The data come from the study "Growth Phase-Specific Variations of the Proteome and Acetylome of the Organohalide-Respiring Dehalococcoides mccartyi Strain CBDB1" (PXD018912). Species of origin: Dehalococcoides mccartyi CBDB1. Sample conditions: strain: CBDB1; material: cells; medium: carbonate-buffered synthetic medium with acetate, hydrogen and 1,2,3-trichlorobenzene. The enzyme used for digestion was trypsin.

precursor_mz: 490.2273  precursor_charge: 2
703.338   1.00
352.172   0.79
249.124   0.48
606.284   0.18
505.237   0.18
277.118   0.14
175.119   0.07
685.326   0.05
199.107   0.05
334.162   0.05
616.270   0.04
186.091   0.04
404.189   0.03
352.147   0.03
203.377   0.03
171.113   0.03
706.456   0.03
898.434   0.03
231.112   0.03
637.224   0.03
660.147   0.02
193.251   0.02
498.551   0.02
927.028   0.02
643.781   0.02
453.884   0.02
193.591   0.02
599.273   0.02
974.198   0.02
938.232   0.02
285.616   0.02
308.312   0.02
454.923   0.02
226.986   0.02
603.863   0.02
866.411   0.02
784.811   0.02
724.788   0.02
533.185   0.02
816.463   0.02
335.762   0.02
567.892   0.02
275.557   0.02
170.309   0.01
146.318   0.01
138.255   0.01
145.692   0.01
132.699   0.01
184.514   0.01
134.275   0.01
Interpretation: FEPTTNDR
Est. probability: 0.99
Monoisotopic mass: 978.4407 Da
Precursor error: -0.6 ppm
Intensity explained: 77%
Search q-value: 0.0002
Protein match: Large ribosomal subunit protein bL27 (rpmA, Q3ZYN4)
Species: Dehalococcoides mccartyi
Stretches of unproven order: F1-E2, N6-D7
Marked peaks:
- 171.113: int(PT-CO)
- 175.119: y1
- 199.107: int(PT)
- 249.124: a2
- 277.118: b2
- 352.172: y6^2
- 404.189: y3
- 505.237: y4
- 606.284: y5
- 685.326: y6-H2O
- 703.338: y6